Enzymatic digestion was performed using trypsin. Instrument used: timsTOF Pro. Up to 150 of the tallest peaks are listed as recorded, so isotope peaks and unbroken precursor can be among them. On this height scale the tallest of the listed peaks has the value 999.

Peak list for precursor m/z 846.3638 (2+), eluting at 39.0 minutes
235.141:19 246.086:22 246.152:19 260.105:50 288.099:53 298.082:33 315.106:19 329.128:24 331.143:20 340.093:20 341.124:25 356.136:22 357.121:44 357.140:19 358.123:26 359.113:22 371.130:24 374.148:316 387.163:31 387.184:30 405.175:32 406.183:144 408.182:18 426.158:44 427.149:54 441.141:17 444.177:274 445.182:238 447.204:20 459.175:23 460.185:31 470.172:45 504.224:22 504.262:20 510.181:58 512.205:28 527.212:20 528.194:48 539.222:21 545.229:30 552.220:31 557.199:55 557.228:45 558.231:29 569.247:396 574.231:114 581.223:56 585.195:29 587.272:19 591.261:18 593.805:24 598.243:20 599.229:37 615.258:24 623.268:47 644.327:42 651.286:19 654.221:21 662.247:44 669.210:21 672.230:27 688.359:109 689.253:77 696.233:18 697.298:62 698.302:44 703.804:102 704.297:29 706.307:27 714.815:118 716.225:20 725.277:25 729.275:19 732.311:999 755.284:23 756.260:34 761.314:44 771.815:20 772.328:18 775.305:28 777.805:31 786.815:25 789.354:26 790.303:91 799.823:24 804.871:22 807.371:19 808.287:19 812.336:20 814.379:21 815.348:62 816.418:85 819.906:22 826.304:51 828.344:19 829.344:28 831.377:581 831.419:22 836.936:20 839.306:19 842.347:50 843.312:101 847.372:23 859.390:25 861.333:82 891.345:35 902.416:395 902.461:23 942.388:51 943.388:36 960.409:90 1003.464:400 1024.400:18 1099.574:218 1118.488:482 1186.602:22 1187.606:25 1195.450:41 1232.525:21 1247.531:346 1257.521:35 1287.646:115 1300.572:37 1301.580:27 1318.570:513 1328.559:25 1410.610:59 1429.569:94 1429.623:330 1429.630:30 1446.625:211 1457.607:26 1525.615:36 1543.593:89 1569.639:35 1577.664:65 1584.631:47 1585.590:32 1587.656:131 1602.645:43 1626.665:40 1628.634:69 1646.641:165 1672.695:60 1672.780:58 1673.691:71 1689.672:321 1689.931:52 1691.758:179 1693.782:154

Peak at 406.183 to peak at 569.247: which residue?
They sit 163.064 apart, and that matches tyrosine (Y) (residue mass 163.063).

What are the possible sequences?
NMQAEDTAVYYC[Carbamidomethyl]AR
Certainty: 0.99

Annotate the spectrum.
| m/z | ion |
|---|---|
| 246.152 | y2 |
| 406.183 | y3 |
| 569.247 | y4 |
| 732.311 | y5 |
| 831.377 | y6 |
| 902.416 | y7 |
| 1003.464 | y8 |
| 1118.488 | y9 |
| 1247.531 | y10 |
| 1318.570 | y11 |
| 1446.625 | y12 |
| 1577.664 | y13 |
| 374.148 | b3 |
| 574.231 | b5 |
| 689.253 | b6 |
| 790.303 | b7 |
| 861.333 | b8 |
| 960.409 | b9 |
| 552.220 | y4-NH3 |
| 615.258 | y10-H2O++ |
| 714.815 | y12-H2O++ |
| 356.136 | b3-H2O |
| 357.121 | b3-NH3 |
| 557.199 | b5-NH3 |
| 672.230 | b6-NH3 |
| 942.388 | b9-H2O |
| 260.105 | internal MQ |
| 331.143 | internal MQA |
| 387.184 | internal DTAV |
| 460.185 | internal MQAE |
| 943.388 | b9-H2O isotope |